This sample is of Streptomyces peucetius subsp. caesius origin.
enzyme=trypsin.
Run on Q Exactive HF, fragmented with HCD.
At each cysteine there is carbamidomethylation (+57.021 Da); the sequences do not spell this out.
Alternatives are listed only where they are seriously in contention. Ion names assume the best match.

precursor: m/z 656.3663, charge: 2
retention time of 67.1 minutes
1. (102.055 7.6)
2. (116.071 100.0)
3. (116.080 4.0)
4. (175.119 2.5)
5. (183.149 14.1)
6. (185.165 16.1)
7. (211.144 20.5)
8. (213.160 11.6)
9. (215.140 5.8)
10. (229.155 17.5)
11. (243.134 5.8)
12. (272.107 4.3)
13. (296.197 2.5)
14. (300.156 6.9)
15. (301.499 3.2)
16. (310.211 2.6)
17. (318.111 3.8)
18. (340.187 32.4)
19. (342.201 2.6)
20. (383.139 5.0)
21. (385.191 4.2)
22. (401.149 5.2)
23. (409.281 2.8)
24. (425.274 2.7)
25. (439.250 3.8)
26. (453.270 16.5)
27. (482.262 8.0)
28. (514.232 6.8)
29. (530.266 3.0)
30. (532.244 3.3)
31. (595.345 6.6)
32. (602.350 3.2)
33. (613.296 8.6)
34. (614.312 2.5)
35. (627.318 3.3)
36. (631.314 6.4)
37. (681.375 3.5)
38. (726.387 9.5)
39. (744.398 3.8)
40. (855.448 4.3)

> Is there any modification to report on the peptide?
No reportable modification.

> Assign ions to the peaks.
m/z 116.071: y1 +P
m/z 229.155: y2 +L
m/z 213.160: b2 +VL
m/z 342.201: b3 +E
m/z 530.266: b5 +GM
m/z 631.314: b6 +T
m/z 744.398: b7 +I
m/z 211.144: y2-H2O
m/z 340.187: y3-H2O
m/z 453.270: y4-H2O
m/z 613.296: b6-H2O
m/z 726.387: b7-H2O
m/z 185.165: a2
m/z 215.140: internal-TI
m/z 243.134: internal-LE
m/z 300.156: internal-LEG
m/z 318.111: internal-EGM
m/z 425.274: internal-TIPL
m/z 102.055: Imm-E

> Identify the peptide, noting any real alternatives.
VLEGMTIPLELP - 0.99

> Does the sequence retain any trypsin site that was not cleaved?
None were missed.

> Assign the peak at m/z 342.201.
At m/z 342.201 the ion is b3, which denotes the first 3 residues (VLE), charge 1+.

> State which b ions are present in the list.
b2, b3, b5, b6 and b7.